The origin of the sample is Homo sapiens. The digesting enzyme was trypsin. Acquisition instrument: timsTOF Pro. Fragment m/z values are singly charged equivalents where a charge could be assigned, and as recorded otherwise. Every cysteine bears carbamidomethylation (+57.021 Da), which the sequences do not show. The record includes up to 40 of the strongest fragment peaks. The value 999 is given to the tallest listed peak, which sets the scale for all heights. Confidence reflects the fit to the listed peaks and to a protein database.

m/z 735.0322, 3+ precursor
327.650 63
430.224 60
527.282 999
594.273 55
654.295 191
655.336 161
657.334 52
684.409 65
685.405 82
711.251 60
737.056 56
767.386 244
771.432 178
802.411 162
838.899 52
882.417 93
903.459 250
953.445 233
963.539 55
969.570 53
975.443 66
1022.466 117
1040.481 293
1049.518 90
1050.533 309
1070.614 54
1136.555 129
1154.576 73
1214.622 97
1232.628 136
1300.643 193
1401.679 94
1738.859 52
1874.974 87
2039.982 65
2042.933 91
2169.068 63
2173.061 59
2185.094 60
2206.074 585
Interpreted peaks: {"y4": 430.22, "y5": 527.28, "y6": 655.34, "y7": 802.41, "y8": 903.46, "y9": 1050.53, "b5": 654.30, "b5++": 327.65, "b6": 767.39, "b7": 882.42, "b8": 953.45, "b9": 1040.48, "b11": 1300.64, "b12": 1401.68, "b14++": 838.90, "y11-H2O": 1232.63, "b9-H2O": 1022.47, "b10-NH3": 1136.56, "b18-NH3": 2039.98}
Best hit: HQPYQLN(+0.98)ASLFTFQPPDAK
How sure: 0.99
Not ruled out: none
Modifications: deamidation on N7; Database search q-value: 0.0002; Protein match: Synaptopodin-2 (SYNPO2, Q9UMS6); Position in protein: 967-985; Protein's organism: Homo sapiens